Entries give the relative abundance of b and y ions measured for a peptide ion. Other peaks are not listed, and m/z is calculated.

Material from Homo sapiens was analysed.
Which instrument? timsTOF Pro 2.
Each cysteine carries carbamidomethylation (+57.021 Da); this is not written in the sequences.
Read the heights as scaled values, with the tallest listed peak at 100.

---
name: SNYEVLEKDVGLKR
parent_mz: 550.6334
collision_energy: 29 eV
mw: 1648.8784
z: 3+
peak_mz: [365.15, 408.26, 416.30, 473.32, 529.32, 572.39, 578.86, 593.26, 643.38, 687.41, 724.91, 815.51, 944.55, 1156.70]
i: [12, 36, 38, 37, 61, 37, 10, 40, 100, 35, 40, 23, 39, 10]
assignment: ["b3", "y7^2+", "y3", "y4", "y9^2+", "y5", "y10^2+", "b5", "y11^2+", "y6", "y12^2+", "y7", "y8", "y10"]

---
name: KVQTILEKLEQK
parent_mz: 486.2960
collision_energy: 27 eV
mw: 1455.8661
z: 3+
peak_mz: [259.15, 275.17, 323.20, 404.21, 444.26, 457.28, 517.30, 527.34, 551.33, 570.36, 645.39, 683.45, 774.44, 812.49, 887.52, 1000.60, 1101.65]
i: [20, 17, 77, 63, 32, 100, 49, 52, 71, 63, 60, 98, 48, 45, 94, 18, 98]
assignment: ["y4^2+", "y2", "y5^2+", "y3", "y7^2+", "b4", "y4", "b9^2+", "y9^2+", "b5", "y5", "b6", "y6", "b7", "y7", "y8", "y9"]

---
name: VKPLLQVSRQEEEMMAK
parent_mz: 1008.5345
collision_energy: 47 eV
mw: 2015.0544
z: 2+
peak_mz: [218.15, 349.19, 480.23, 609.27, 738.32, 778.52, 1407.80, 1465.68, 1667.88]
i: [26, 77, 59, 62, 100, 62, 54, 26, 85]
assignment: ["y2", "y3", "y4", "y5", "y6", "b7", "b12", "y12", "b14"]

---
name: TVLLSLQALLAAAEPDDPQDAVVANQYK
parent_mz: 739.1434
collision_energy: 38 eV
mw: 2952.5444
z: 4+
peak_mz: [310.18, 314.21, 438.23, 514.32, 552.28, 623.31, 722.38, 821.45, 1232.63]
i: [83, 100, 77, 95, 83, 77, 17, 38, 43]
assignment: ["y2", "b3", "y3", "b5", "y4", "y5", "y6", "y7", "y11"]

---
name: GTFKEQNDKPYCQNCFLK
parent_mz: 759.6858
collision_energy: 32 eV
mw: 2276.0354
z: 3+
peak_mz: [434.24, 563.28, 567.30, 573.28, 615.28, 679.32, 681.34, 809.40, 920.41, 922.41, 1048.51, 1229.54]
i: [100, 73, 26, 11, 60, 80, 32, 56, 41, 28, 23, 30]
assignment: ["b4", "b5", "y4", "b10^2+", "y9^2+", "y10^2+", "y5", "y6", "b8", "y14^2+", "b9", "y9"]

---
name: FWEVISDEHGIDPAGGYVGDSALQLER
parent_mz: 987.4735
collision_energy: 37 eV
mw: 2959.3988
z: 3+
peak_mz: [304.16, 334.15, 417.25, 463.20, 544.29, 545.30, 562.27, 572.26, 600.77, 625.82, 654.33, 657.31, 658.39, 675.35, 682.84, 714.83, 729.43, 762.38, 763.35, 766.89, 798.87, 816.46, 824.40, 827.38, 855.89, 877.41, 909.46, 931.48, 937.42, 986.96, 988.51, 1072.98, 1087.57, 1100.02, 1116.50, 1143.51, 1143.54, 1152.02, 1200.08, 1200.53, 1249.61, 1250.64, 1272.59, 1307.66, 1313.62, 1314.13, 1329.13, 1364.68, 1393.65, 1407.17, 1428.64, 1435.72, 1532.77, 1596.73, 1647.80]
i: [30, 54, 72, 100, 34, 20, 43, 19, 27, 28, 59, 48, 46, 61, 36, 32, 28, 43, 49, 41, 29, 20, 18, 37, 54, 18, 39, 23, 47, 50, 28, 40, 71, 17, 34, 39, 43, 80, 45, 24, 37, 65, 71, 8, 18, 37, 8, 20, 25, 8, 35, 9, 8, 38, 34]
assignment: ["y2", "b2", "y3", "b3", "y10^2+", "y4", "b4", "b9^2+", "b10^2+", "y11^2+", "y12^2+", "b11^2+", "y5", "b5", "y13^2+", "b12^2+", "y6", "b6", "b13^2+", "y15^2+", "b14^2+", "y7", "y16^2+", "b15^2+", "b16^2+", "b7", "y18^2+", "y8", "b17^2+", "b18^2+", "y9", "b20^2+", "y10", "y21^2+", "b21^2+", "b9", "y22^2+", "b22^2+", "y23^2+", "b10", "y24^2+", "y11", "b24^2+", "y12", "b11", "y25^2+", "b25^2+", "y13", "b26^2+", "y26^2+", "b12", "y14", "y15", "b14", "y16"]

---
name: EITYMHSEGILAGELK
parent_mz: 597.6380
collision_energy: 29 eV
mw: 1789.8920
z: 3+
peak_mz: [446.26, 517.30, 577.31, 630.38, 743.47, 774.89, 800.49, 1153.62, 1402.67]
i: [71, 31, 47, 100, 16, 30, 29, 46, 37]
assignment: ["y4", "y5", "y11^2+", "y6", "y7", "y14^2+", "y8", "y11", "b13"]

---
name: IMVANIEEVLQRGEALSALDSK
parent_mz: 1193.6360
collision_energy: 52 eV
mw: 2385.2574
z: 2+
peak_mz: [245.13, 344.20, 349.17, 533.29, 620.32, 642.36, 804.45, 999.52, 1274.67, 1387.75, 1615.86, 1653.86]
i: [73, 20, 73, 100, 42, 46, 19, 36, 44, 24, 42, 17]
assignment: ["b2", "b3", "y3", "y5", "y6", "b6", "y8", "b9", "y12", "y13", "y15", "b15"]